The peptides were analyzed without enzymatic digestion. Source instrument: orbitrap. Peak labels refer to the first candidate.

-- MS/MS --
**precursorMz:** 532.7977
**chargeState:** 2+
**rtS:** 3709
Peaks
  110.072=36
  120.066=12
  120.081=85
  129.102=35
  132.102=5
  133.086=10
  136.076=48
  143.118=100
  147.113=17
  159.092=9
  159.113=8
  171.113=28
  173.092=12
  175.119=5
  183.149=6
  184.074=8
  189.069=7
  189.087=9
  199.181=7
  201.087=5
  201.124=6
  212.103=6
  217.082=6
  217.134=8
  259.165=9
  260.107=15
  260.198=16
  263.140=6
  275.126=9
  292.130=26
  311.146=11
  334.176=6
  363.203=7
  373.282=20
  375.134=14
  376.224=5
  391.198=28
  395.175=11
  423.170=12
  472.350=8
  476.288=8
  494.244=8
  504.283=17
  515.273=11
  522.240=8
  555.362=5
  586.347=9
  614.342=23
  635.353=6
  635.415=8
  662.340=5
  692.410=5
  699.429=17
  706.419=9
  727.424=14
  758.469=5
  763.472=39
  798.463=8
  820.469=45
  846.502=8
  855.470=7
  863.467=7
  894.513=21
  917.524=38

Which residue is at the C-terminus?
Residue: threonine (T).

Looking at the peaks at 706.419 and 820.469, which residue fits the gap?
Gap: 114.050 | Match: asparagine (N) | Residue mass: 114.043

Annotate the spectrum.
* 120.066 = y1 +T
* 706.419 = y6
* 820.469 = y7 +N
* 917.524 = y8 +P
* 662.340 = b5
* 173.092 = y2-H2O
* 217.134 = a2
* 515.273 = PNFR internal
* 614.342 = PNFRV internal
* 727.424 = PNFRVI internal
* 120.081 = immonium F

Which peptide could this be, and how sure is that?
  FPNFRVIAT | near certain
Likely also present: AVMGAYVLLK (2+, m/z 532.81): y1 147.113, b2 171.113, y2 260.198, y3 373.282, y4 472.350, y5 635.415, y7 763.472, y8 894.513